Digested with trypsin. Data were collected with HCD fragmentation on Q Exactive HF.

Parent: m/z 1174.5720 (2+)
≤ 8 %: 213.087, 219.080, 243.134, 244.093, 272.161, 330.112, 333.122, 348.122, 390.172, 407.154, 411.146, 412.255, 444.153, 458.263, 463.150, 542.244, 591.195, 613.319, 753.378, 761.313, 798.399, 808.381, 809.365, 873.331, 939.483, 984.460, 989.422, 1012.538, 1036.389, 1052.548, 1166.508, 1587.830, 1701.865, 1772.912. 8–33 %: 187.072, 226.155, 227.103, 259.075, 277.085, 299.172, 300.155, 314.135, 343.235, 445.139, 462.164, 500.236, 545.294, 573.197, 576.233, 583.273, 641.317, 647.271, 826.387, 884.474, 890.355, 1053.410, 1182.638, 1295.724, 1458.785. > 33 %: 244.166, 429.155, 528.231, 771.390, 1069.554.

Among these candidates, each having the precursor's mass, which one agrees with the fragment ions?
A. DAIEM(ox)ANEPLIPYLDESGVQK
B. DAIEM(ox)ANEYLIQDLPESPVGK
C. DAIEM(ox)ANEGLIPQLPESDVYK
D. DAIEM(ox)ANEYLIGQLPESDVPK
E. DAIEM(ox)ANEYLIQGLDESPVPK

Candidate D.

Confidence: high, 99%
Fragment annotation: y7 771.390, y10 1069.554, y2 244.166, int(PESDV) 528.231, y11 1182.638, y8 884.474, y12 1295.724, y5 545.294, b8 890.355, y3 343.235, b3 300.155, y13 1458.785, int(EM(ox)-H2O) 259.075, int(EM(ox)) 277.085, b6 647.271, b5 576.233, int(PE) 227.103, int(EM(ox)AN) 462.164, y2-H2O 226.155, int(IGQ) 299.172, b2 187.072, b6-CH4SO 583.273, int(PES) 314.135, int(IEM(ox)) 390.172, b8-NH3 873.331, b9-NH3 1036.389, y15 1701.865, int(IE) 243.134, int(M(ox)AN) 333.122, y14 1587.830, b10 1166.508, int(EM(ox)A) 348.122, int(EM(ox)A-H2O) 330.112, y16 1772.912, y4 458.263, y7-H2O 753.378, int(NEY) 407.154, b7 761.313, int(M(ox)A) 219.080, int(LIGQ) 412.255, y9 1012.538, b9-CH4SO 989.422, a3 272.161, int(NE) 244.093